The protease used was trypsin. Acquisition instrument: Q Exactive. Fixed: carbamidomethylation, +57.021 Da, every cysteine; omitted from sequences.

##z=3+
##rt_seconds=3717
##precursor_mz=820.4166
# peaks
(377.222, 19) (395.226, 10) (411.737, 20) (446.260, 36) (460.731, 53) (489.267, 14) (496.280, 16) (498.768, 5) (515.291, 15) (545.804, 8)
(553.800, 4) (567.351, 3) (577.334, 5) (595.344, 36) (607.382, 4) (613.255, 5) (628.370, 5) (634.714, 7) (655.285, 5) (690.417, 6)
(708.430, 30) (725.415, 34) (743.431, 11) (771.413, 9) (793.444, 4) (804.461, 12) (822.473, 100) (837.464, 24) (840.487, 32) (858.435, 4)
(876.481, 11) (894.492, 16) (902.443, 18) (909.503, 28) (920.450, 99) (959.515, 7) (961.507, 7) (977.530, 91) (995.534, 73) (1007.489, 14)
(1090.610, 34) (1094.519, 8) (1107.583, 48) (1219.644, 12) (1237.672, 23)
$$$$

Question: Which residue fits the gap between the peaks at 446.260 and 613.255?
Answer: Gap: 166.995 | Match: serine (S) with phosphorylation | Residue mass: 166.998

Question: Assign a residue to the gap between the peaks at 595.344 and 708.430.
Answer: A residue mass of 113.084, that of leucine or isoleucine (L/I), matches the observed gap of 113.086.

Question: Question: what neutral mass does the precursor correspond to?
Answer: M = (m/z − 1.00728) × 3 = 2458.228 Da.

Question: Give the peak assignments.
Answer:
- 395.226: PSPL internal
- 411.737: y8-H3PO4++
- 446.260: y4
- 460.731: y8++
- 496.280: b5
- 498.768: y10-H3PO4++
- 515.291: y5-H3PO4
- 567.351: a6
- 577.334: b6-H2O
- 595.344: b6
- 607.382: PSPLVL internal
- 613.255: y5
- 628.370: y6-H3PO4
- 690.417: b7-H2O
- 708.430: b7
- 725.415: y7-H3PO4
- 822.473: y8-H3PO4
- 837.464: b8
- 876.481: b9-H2O
- 894.492: b9
- 902.443: y8-H2O
- 909.503: y9-H3PO4
- 920.450: y8
- 977.530: b10-H2O
- 995.534: b10
- 1007.489: y9
- 1090.610: b11-H2O
- 1094.519: y10
- 1219.644: b12-H2O
- 1237.672: b12

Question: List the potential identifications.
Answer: TPSPLVLEGTIEQSSPPLS[Phospho]PTTK [0.98]

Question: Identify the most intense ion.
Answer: Assignment for m/z 822.473: y8-H3PO4, i.e. the last 8 residues (PPLSPTTK), charge 1+ after loss of phosphoric acid.

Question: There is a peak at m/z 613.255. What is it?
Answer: The m/z 613.255 peak is y5, meaning the last 5 residues (SPTTK), charge 1+.

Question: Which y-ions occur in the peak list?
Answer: y4, y5, y8, y9 and y10.

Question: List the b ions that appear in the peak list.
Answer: b5, b6, b7, b8, b9, b10 and b12.